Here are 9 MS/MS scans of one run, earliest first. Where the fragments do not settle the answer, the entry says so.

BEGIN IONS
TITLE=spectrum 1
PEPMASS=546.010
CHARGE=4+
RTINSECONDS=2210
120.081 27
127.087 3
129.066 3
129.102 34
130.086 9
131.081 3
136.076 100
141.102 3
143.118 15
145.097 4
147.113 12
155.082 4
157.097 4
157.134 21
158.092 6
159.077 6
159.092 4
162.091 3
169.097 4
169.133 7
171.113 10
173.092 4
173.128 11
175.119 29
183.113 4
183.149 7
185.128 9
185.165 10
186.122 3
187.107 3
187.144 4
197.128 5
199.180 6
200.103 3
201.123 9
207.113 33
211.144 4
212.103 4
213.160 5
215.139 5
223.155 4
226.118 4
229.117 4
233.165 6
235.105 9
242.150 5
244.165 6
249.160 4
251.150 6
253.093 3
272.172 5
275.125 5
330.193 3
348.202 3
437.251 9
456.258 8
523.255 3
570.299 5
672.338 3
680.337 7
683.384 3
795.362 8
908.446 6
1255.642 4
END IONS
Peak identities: y1 +R (175.119) | y3 +YV (437.251) | y5 +QD (680.337) | y6 +D (795.362) | y7 +L (908.446) | y8++ +H (523.255) | y10 +PL (1255.642) | b2 +YA (235.105) | y1-NH3 (158.092) | a2 (207.113) | HPL internal (348.202) | Y immonium (136.076)
Best candidate: YATGSGDHHPLHLDQDYVR
Match confidence: 0.90
Molecular formula: C95H137N29O31
Theoretical neutral mass: 2180.0035 Da
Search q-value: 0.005
Stretches of unproven order: Y1-A2, T3-H9, P10-L11, Q15-D16, Y17-V18

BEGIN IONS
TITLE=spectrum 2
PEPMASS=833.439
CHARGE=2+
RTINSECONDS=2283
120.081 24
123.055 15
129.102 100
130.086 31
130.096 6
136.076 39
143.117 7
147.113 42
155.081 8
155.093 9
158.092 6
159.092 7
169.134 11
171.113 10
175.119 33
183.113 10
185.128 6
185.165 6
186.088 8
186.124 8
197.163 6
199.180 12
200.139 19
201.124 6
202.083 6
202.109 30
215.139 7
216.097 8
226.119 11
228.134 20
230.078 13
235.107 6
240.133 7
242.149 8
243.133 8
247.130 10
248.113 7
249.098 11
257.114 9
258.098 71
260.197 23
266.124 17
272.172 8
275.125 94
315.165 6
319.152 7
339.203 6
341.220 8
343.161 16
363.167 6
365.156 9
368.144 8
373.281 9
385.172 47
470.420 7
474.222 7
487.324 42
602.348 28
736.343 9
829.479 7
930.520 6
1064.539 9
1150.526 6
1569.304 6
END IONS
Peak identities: y1 +K (147.113) | y2 +I (260.197) | y3 +L (373.281) | y4 +N (487.324) | y5 +N(+0.98) (602.348) | y7 +NL (829.479) | y8 +T (930.520) | b2 +HH (275.125) | b4 +QA (474.222) | y1-H2O (129.102) | y1-NH3 (130.086) | b2-H2O (257.114) | b3-H2O (385.172) | a2 (247.130) | VTN internal (315.165) | NLI internal (341.220) | NLN(+0.98) internal (343.161) | QAY internal (363.167) | Y immonium (136.076)
Best candidate: HHQAYVTNLN(+0.98)NLIK
Match confidence: 0.98
Molecular formula: C74H116N22O22
Theoretical neutral mass: 1664.8635 Da
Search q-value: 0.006
Stretches of unproven order: Q3-A4, Y5-V6, N8-L9

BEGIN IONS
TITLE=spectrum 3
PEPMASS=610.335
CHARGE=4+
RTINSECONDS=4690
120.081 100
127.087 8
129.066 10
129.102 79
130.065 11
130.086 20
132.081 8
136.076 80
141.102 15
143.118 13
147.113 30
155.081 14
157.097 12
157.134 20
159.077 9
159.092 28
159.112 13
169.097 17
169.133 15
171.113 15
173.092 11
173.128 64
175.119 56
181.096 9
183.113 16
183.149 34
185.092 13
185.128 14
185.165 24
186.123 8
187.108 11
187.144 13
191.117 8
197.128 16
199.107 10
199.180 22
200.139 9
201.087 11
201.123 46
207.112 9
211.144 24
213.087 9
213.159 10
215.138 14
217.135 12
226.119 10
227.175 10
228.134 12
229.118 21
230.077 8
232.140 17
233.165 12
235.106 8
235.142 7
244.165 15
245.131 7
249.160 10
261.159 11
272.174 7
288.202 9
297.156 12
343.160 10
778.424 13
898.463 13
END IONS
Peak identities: none made
Best candidate: no peptide assigned

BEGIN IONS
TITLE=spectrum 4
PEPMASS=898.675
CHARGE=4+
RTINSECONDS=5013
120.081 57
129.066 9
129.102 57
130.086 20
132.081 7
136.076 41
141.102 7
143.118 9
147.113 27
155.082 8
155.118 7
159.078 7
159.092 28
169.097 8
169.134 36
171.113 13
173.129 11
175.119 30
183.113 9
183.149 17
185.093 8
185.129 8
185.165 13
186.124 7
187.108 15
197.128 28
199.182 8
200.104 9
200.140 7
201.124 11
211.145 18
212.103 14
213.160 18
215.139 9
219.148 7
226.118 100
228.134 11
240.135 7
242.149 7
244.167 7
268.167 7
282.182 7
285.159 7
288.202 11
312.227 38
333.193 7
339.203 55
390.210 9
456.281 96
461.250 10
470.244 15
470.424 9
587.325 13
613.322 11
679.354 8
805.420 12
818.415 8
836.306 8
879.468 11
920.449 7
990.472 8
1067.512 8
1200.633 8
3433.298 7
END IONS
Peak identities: y1 +K (147.113) | y2 +W (333.193) | y3 +G (390.210) | y4 +A (461.250) | y8 (805.420) | y9 +D (920.449) | y10 +F (1067.512) | b2 +GK (186.124) | b6 (679.354) | b8 +TV (879.468) | y1-H2O (129.102) | y1-NH3 (130.086) | b2-NH3 (169.097) | F immonium (120.081) | W immonium (159.092)
Best candidate: GKEQHVTVPVSAFDEDKFEN(+0.98)GHAFDGSSIAGWK selected as M+1
Match confidence: 0.85
Alternatives: anything else (prob. 0.15)
Molecular formula: C160H232N42O53
Theoretical neutral mass: 3589.6750 Da
Stretches of unproven order: G1-K2, E3-V6, T7-V8, P9-A23, G26-I29

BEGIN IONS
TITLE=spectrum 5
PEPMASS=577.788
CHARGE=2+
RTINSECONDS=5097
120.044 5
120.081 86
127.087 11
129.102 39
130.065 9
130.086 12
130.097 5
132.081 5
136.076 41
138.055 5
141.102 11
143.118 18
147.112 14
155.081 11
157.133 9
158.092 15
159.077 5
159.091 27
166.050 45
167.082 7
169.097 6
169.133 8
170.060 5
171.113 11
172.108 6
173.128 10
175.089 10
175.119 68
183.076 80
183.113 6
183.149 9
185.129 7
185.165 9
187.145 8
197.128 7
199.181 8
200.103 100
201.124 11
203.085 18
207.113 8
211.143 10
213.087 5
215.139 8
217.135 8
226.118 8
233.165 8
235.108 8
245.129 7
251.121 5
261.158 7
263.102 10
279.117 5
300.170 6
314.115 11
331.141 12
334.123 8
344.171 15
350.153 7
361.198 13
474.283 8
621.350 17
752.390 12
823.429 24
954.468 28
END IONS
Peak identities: y1 +R (175.119) | y2 +W (361.198) | y3 +L (474.283) | y4 +F (621.350) | y5 +M (752.390) | y6 +A (823.429) | y7 +M (954.468) | b2 +AQ (200.103) | b3 +M (331.141) | y1-NH3 (158.092) | y2-NH3 (344.171) | b2-NH3 (183.076) | b3-NH3 (314.115) | a2 (172.108) | MA-CO internal (175.089) | MA internal (203.085) | FL-CO internal (233.165) | MF-CO internal (251.121) | FL internal (261.158) | MF internal (279.117) | LW internal (300.170) | MAM internal (334.123) | AMF internal (350.153) | F immonium (120.081) | W immonium (159.091)
Best candidate: AQMAMFLWR selected as M+1
Match confidence: 0.99
Molecular formula: C53H80N14O11S2
Theoretical neutral mass: 1152.5572 Da
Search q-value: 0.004
Stretches of unproven order: A1-Q2

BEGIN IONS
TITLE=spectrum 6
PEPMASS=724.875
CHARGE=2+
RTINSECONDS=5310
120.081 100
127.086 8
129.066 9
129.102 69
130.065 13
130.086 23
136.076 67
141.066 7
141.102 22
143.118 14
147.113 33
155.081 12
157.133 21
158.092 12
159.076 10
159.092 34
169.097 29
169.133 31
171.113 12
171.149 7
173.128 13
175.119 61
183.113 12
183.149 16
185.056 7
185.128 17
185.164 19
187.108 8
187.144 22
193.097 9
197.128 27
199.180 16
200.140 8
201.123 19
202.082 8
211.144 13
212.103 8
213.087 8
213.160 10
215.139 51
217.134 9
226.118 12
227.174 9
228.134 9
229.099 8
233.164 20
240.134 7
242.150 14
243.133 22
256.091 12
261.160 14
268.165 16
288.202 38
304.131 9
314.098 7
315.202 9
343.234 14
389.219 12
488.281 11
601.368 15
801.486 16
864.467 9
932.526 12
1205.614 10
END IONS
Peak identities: y1 +R (175.119) | y2 +I (288.202) | y4 +AE (488.281) | y5 +L (601.368) | y7 +TV (801.486) | y8 +M (932.526) | y11 +DSA (1205.614) | b2 +IE (243.133) | y1-NH3 (158.092) | a2 (215.139) | AMT internal (304.131)
Best candidate: IEDSAMTVLAEIR selected as M+1
Match confidence: 0.99
Molecular formula: C61H106N16O22S
Theoretical neutral mass: 1446.7388 Da
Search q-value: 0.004
Stretches of unproven order: I1-E2, D3-A5, T7-V8, A10-E11

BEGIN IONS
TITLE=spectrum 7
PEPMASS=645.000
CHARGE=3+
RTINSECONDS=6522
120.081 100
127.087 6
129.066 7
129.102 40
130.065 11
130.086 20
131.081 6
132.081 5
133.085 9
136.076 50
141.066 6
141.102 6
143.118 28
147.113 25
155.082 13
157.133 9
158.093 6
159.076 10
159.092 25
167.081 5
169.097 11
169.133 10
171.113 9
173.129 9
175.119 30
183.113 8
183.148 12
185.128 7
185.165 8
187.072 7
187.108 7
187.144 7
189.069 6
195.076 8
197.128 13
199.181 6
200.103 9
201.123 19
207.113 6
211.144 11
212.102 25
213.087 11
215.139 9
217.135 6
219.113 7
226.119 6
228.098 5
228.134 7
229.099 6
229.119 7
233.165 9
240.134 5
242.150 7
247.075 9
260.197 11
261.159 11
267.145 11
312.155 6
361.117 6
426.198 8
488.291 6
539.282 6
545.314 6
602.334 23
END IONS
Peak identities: y1 +K (147.113) | y2 +L (260.197) | y4 +PM (488.291) | y5 +G (545.314) | y6 +G (602.334) | b2 +NP (212.102) | b4 +DV (426.198) | b5 +I (539.282) | y1-H2O (129.102) | y1-NH3 (130.086) | b2-NH3 (195.076) | LGG internal (228.134) | PDV internal (312.155) | GGMD internal (361.117) | F immonium (120.081)
Best candidate: NPDVIFLGGMDAVGGPMLK selected as M+2
Match confidence: 0.90
Molecular formula: C86H139N21O25S2
Theoretical neutral mass: 1929.9692 Da
Stretches of unproven order: N1-P2, D3-V4, F6-V13, P16-M17

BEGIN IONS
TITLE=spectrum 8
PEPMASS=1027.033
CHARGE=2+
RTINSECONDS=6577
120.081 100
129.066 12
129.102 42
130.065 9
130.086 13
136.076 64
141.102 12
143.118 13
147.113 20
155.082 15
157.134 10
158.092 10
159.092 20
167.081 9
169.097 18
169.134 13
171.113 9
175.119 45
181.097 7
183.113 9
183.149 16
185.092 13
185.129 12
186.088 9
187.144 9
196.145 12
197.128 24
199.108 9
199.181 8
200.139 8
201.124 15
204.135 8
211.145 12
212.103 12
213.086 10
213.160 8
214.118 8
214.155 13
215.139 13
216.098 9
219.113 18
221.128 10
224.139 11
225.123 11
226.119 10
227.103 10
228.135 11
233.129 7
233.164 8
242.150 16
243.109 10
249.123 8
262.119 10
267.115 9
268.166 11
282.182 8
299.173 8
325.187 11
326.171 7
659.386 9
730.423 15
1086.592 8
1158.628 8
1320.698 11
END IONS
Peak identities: y1 +R (175.119) | y7 (659.386) | y8 +A (730.423) | y11 +EQV (1086.592) | y13 +YA (1320.698) | b2 +QL (242.150) | y1-NH3 (158.092) | b2-H2O (224.139) | b2-NH3 (225.123) | b3-H2O (325.187) | b3-NH3 (326.171) | a2 (214.155) | AAA internal (214.118) | QVA internal (299.173) | F immonium (120.081) | Y immonium (136.076)
Best candidate: QLTFNQYAEQVATAAAGLR selected as M+1
Match confidence: 0.85
Alternatives: anything else (prob. 0.15)
Molecular formula: C90H142N26O29
Theoretical neutral mass: 2051.0436 Da
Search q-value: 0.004
Stretches of unproven order: Q1-L2, T3-Q6, Y7-A8, E9-V11, T13-L18

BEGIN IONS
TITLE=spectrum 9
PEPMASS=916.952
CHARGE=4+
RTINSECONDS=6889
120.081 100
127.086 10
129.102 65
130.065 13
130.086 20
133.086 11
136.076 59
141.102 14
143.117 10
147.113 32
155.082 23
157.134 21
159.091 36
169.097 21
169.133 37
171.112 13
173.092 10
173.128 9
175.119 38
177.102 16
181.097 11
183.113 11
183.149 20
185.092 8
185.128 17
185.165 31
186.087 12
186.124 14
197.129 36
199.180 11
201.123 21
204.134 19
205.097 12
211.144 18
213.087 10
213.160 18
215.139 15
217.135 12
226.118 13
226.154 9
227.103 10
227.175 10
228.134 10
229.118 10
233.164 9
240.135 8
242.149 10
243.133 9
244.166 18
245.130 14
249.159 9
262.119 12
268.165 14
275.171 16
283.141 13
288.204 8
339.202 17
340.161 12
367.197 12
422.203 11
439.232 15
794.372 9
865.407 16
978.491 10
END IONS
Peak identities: y1 +K (147.113) | y2 +G (204.134) | y3 +A (275.171) | y7 (794.372) | y8 +A (865.407) | y9 +L (978.491) | b2 +VL (213.160) | y1-H2O (129.102) | y1-NH3 (130.086) | y2-H2O (186.124) | a2 (185.165) | GPA internal (226.118) | GIG internal (228.134) | IGP internal (268.165) | PAN internal (283.141) | IGPA internal (339.202) | GPAN internal (340.161) | F immonium (120.081) | Y immonium (136.076)
Best candidate: VLSTMIEQGIGPANVPVYGVDGNMGNALAENFEAGK selected as M+2
Match confidence: 0.40
Alternatives: VLSTMIEQGIGPANVPVYGVDGN(+0.98)MGNALAENFEAGK selected as M+1 (prob. 0.10); VLSTMIEQGIGPAN(+0.98)VPVYGVDGNMGNALAENFEAGK selected as M+1 (prob. 0.05); anything else (prob. 0.45)

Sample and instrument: Experimental condition: organism: wastewater treatment plant microbial community; extract: total protein, tryptic peptides. Enzymatic digestion was performed using trypsin. The measurements used Q Exactive Plus as the mass spectrometer and HCD for fragmentation.